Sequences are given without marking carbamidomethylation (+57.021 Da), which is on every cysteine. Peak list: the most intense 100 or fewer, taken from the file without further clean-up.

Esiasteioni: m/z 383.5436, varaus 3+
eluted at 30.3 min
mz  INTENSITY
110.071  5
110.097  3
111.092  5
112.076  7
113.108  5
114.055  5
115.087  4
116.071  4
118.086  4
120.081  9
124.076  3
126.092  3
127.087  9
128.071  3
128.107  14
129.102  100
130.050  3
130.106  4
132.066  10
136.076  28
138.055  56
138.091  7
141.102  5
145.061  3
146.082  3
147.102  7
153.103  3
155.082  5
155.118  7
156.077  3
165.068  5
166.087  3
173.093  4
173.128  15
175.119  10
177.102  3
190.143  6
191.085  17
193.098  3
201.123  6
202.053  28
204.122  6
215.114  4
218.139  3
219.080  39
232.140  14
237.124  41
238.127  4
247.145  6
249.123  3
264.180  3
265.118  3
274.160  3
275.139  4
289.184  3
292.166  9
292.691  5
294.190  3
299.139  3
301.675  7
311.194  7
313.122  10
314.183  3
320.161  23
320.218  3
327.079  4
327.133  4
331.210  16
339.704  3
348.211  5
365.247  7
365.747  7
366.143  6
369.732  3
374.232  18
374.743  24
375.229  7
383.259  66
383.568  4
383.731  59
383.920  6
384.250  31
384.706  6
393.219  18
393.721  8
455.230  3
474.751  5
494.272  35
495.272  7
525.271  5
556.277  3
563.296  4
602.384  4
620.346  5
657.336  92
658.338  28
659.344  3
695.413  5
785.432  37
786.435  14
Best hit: VTYKYYVGR (99%)
Modified residues: none; Formula: C55H81N13O14; Theoretical neutral mass: 1147.6026 Da; Matched intensity: 32%; Cleavages seen: 8 of 8; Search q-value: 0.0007; Protein: PCI domain-containing protein 2 (PCID2, Q5JVF3); Order taken from the database: none
Peak labels: y1 at 175.119 | y2 at 232.140 | y3 at 331.210 | y4 at 494.272 | y5 at 657.336 | y6 at 785.432 | y6++ at 393.219 | y7++ at 474.751 | y8++ at 525.271 | b2 at 201.123 | y2-NH3 at 215.114 | y3-NH3 at 314.183 | a2 at 173.128 | int(YVG) at 320.161 | int(YKY) at 455.230 | int(TYKY) at 556.277 | imm(Y) at 136.076 | y6++ isotope at 393.721 | y4 isotope at 495.272 | y5 isotope at 658.338 | y5 2nd isotope at 659.344 | y6 isotope at 786.435

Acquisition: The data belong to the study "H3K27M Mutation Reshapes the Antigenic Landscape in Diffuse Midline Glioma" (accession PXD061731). Sample: Homo sapiens. Experimental condition: strain: BT245; material: cells; genotype: H3K27M knockout (mutant H3F3A allele disrupted); health: diffuse midline glioma, H3K27-altered; treatment: untreated; medium: tumour stem medium; extract: HLA class I immunoprecipitation (W6/32). The peptides went into the measurement without being digested by a protease. Measured on Orbitrap Exploris 480 (HCD).